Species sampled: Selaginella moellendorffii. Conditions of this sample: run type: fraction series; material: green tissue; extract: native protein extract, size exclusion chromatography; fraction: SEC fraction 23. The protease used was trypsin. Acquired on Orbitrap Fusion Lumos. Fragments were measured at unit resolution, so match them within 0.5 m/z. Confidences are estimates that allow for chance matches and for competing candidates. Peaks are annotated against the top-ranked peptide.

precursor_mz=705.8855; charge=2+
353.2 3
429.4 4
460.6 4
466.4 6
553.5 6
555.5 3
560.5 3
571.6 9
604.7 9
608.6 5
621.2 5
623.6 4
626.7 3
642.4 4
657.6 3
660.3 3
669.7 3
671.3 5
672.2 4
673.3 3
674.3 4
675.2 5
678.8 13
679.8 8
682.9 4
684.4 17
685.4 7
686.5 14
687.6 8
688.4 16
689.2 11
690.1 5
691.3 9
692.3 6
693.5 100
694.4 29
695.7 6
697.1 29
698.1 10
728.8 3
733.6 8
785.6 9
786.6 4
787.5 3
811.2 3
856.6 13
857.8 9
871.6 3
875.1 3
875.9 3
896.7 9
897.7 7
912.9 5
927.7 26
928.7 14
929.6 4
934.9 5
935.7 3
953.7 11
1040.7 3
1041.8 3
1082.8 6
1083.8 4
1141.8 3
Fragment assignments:
571.6 → y5
686.5 → y6 +D
785.6 → y7 +V
856.6 → y8 +A
927.7 → y9 +A
1040.7 → y10 +I
1141.8 → y11 +T
555.5 → b6
626.7 → b7 +A
553.5 → y5-H2O
608.6 → b7-H2O
697.1 → parent-H2O^2
786.6 → y7 M+1
928.7 → y9 M+1
First choice: GIVTIAAVDADTHK
Certainty: 99%
Alternative assignments: none close
Formula: C61H103N17O21 | Theoretical neutral mass: 1409.7514 Da | Share of listed intensity explained: 25% | Bonds covered: 7 of 13 | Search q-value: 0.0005